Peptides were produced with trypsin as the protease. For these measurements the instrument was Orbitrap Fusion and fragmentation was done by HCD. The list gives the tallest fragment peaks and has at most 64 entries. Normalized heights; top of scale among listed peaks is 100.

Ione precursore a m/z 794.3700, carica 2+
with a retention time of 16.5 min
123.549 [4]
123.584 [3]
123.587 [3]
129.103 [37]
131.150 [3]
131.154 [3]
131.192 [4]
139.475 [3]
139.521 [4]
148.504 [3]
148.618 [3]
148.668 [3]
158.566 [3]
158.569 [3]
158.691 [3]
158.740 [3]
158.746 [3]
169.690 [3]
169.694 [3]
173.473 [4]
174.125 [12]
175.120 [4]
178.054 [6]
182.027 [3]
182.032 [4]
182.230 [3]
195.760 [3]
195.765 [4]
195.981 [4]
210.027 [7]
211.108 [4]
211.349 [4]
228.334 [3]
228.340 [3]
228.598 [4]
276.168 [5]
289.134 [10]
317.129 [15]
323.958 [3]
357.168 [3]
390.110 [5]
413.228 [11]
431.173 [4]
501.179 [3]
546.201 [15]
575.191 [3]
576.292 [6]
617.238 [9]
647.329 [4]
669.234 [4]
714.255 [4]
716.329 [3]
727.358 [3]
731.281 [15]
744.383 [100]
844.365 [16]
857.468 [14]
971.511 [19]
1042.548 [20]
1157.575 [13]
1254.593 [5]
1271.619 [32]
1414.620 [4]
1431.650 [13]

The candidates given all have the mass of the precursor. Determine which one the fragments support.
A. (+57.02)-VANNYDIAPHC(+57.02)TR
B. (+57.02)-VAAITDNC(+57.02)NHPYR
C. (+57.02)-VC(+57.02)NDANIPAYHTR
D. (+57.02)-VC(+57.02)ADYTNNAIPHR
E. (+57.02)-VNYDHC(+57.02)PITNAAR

C.

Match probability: 85%
Assigned peaks:
175.120: y_1
276.168: y_2
413.228: y_3
576.292: y_4
647.329: y_5
744.383: y_6
857.468: y_7
971.511: y_8
1042.548: y_9
1157.575: y_10
1271.619: y_11
1431.650: y_12
716.329: y_12²⁺
317.129: b_2
431.173: b_3
546.201: b_4
617.238: b_5
731.281: b_6
844.365: b_7
727.358: y_6-NH3
1254.593: y_11-NH3
1414.620: y_12-NH3
714.255: b_6-NH3
129.103: a_1
289.134: a_2
390.110: int. C(+57.02)ND